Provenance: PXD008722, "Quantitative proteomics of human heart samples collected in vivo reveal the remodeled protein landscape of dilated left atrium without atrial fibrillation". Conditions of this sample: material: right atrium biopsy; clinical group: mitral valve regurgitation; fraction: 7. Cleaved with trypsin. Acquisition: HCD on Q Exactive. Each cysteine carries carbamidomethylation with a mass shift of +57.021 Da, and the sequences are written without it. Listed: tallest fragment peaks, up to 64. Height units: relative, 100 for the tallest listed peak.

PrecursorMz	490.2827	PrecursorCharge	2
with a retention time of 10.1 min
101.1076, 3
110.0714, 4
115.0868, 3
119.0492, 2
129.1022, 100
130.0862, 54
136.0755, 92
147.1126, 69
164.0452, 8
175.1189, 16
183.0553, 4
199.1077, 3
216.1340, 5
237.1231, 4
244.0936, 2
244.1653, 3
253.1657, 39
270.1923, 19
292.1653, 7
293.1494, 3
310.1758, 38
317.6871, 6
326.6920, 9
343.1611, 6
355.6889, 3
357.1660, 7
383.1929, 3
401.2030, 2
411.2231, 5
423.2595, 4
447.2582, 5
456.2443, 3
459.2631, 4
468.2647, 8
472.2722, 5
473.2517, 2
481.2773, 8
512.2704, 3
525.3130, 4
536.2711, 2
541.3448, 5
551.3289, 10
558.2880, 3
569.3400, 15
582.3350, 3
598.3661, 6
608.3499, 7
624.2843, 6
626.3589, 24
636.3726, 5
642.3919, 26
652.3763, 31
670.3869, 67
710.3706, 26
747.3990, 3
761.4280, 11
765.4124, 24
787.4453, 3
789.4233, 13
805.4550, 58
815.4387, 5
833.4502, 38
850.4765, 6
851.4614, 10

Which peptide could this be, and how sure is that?
LRPTTTYK, probability 99%

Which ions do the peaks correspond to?
101.1076 = imm. K | 129.1022 = y1-H2O | 130.0862 = y1-NH3 | 136.0755 = imm. Y | 147.1126 = y1 | 199.1077 = internal PT | 253.1657 = b2-NH3 | 270.1923 = b2 | 292.1653 = y2-H2O | 293.1494 = y2-NH3 | 310.1758 = y2 | 326.6920 = b6-H2O^2 | 355.6889 = y6^2 | 401.2030 = internal PTTT | 411.2231 = y3 | 481.2773 = parent-H2O^2 | 512.2704 = y4 | 541.3448 = a5 | 551.3289 = b5-H2O | 569.3400 = b5 | 642.3919 = a6 | 652.3763 = b6-H2O | 670.3869 = b6 | 710.3706 = y6 | 805.4550 = a7 | 815.4387 = b7-H2O | 833.4502 = b7